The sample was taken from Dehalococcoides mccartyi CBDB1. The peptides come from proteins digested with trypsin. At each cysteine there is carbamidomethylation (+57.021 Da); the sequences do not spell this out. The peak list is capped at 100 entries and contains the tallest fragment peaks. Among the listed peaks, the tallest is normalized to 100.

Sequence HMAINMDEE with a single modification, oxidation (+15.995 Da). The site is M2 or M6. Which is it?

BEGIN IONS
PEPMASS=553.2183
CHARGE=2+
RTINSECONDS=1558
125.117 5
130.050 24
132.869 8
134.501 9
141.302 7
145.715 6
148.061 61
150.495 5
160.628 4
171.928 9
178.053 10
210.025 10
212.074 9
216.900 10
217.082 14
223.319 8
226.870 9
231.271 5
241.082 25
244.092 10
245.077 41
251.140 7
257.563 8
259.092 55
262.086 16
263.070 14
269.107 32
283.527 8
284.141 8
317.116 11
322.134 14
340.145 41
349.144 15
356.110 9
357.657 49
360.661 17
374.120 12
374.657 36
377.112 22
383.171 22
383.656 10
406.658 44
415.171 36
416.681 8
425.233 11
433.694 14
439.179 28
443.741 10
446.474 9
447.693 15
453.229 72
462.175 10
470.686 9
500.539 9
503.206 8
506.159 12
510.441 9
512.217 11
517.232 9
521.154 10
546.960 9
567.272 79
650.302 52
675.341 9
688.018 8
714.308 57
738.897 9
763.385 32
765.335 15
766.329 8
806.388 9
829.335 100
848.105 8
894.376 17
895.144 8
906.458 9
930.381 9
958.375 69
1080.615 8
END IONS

b3 at 340.145, b4 at 453.229 and b5 at 567.272: consistent with M6, not with M2. The site is M6, and the peptide is written HMAINM(ox)DEE.

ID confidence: 0.99
Peaks accounted for: y1-H2O at 130.050; y1 at 148.061; int. DE-CO at 217.082; int. DE at 245.077; y2-H2O at 259.092; int. NM(ox) at 262.086; int. M(ox)D at 263.070; b2 at 269.107; b5(2+) at 284.141; b3-H2O at 322.134; b3 at 340.145; b6-NH3(2+) at 349.144; b6(2+) at 357.657; y3-H2O at 374.120; int. NM(ox)D at 377.112; b7-NH3(2+) at 406.658; b7(2+) at 415.171; a4 at 425.233; b4 at 453.229; b8-H2O(2+) at 470.686; int. NM(ox)DE at 506.159; y4-H2O at 521.154; b5 at 567.272; b6 at 714.308; b7-CH4SO at 765.335; b7 at 829.335; b8-CH4SO at 894.376; a8 at 930.381; b8 at 958.375